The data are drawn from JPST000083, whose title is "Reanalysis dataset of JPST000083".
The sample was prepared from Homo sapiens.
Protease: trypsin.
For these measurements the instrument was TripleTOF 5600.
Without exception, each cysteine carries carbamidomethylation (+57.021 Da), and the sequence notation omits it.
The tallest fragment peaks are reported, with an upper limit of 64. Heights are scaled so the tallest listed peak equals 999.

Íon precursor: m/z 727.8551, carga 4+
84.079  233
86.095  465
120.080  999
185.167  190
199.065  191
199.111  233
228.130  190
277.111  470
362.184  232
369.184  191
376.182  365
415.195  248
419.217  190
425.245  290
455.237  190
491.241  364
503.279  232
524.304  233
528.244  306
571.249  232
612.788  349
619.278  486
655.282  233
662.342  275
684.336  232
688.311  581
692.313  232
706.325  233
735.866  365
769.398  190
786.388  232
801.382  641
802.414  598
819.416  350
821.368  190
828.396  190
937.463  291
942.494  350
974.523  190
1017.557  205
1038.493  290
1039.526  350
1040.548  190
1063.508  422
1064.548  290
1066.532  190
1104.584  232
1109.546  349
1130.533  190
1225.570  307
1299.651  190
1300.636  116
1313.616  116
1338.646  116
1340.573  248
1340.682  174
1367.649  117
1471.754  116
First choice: [Gln->pyro-Glu]-QIHEGASLPFFEVFVDAPLHVCEQR
Confidence: strong, 90%
Molecular formula: C133H194N34O38S; Calculated mass: 2907.4014 Da; Precursor error: -3.5 ppm; Explained intensity: 35%; Bonds covered: 9 of 24; Neutral mass: 2907.391 Da
Assignments: y9 1109.546; y10^2 612.788; y12^2 735.866; b3 362.184; b6 619.278; b7 706.325; b8 819.416; b10 1063.508; b24^2 1367.649; y3-17 415.195; b7-18 688.311; b8-18 801.382; imm(L/I) 86.095; imm(F) 120.080